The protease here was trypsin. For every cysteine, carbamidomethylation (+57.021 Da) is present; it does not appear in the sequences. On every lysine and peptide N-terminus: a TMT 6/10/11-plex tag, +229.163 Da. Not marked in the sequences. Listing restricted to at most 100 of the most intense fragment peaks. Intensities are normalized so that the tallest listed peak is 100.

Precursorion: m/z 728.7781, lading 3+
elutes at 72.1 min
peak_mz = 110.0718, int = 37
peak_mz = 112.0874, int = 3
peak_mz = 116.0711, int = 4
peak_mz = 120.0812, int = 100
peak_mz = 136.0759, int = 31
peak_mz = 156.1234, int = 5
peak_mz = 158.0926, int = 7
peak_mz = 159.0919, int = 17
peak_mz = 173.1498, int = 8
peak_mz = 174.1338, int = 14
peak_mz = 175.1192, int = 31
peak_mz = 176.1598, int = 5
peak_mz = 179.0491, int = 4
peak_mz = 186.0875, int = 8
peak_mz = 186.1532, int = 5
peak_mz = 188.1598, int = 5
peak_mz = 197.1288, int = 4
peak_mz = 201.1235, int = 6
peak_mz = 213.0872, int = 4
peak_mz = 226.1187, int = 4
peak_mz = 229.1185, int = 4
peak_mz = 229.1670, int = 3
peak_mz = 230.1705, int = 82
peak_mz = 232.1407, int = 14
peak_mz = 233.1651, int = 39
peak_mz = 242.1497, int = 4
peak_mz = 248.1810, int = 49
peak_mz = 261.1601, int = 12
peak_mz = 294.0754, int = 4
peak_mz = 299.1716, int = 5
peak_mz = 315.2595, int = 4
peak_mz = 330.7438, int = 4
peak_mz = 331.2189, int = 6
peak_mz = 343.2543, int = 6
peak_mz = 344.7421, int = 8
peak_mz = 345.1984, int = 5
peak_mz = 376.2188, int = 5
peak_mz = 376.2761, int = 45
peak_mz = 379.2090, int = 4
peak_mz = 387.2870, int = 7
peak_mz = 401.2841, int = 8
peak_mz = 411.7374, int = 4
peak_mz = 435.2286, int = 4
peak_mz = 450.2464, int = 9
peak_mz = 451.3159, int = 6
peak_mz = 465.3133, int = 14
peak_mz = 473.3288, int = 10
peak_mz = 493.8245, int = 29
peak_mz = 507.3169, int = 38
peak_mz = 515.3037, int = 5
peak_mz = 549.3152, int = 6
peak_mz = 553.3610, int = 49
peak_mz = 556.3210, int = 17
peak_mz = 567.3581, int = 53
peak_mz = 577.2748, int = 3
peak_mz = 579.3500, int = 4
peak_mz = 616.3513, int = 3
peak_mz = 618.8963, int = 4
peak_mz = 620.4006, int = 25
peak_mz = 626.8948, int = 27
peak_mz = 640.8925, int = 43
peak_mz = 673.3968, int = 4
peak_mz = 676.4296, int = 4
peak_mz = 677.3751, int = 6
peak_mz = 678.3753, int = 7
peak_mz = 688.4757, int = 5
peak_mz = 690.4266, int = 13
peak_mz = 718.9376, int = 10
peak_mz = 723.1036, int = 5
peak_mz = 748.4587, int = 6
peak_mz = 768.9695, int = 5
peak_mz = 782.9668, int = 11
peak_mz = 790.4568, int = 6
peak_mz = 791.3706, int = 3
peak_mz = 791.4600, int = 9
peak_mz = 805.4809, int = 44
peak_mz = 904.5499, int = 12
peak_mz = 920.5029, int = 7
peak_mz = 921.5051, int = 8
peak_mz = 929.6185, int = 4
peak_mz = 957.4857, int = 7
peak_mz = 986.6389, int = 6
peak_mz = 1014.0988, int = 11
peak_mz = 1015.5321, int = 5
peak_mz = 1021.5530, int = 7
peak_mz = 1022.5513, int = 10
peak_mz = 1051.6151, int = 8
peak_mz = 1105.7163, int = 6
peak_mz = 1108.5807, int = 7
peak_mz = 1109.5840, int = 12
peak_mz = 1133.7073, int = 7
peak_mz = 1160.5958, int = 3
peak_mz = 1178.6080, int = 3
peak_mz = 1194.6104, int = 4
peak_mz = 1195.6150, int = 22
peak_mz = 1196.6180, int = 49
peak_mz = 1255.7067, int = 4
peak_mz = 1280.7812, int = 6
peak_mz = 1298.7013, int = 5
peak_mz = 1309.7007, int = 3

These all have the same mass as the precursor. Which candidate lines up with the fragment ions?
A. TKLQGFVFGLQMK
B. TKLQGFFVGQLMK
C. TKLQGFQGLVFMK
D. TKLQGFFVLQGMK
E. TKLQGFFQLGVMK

TKLQGFFVGQLMK, listed as B. Matching the b and y ions to the spectrum gives 18 for A, 23 for B, 14 for C, 19 for D and 17 for E.

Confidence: 99%
Annotated peaks: 120.0812 is Imm-F | 230.1705 is intact tag | 299.1716 is int. LQG | 331.2189 is b1 | 344.7421 is b2++ | 376.2761 is y1 | 401.2841 is b3++ | 465.3133 is b4++ | 493.8245 is b5++ | 507.3169 is y2 | 567.3581 is b6++ | 620.4006 is y3 | 640.8925 is b7++ | 688.4757 is b2 | 690.4266 is b8++ | 718.9376 is b9++ | 723.1036 is p-NH3+++ | 748.4587 is y4 | 782.9668 is b10++ | 805.4809 is y5 | 904.5499 is y6 | 929.6185 is b4 | 986.6389 is b5 | 1051.6151 is y7 | 1105.7163 is a6 | 1133.7073 is b6 | 1255.7067 is y9 | 1280.7812 is b7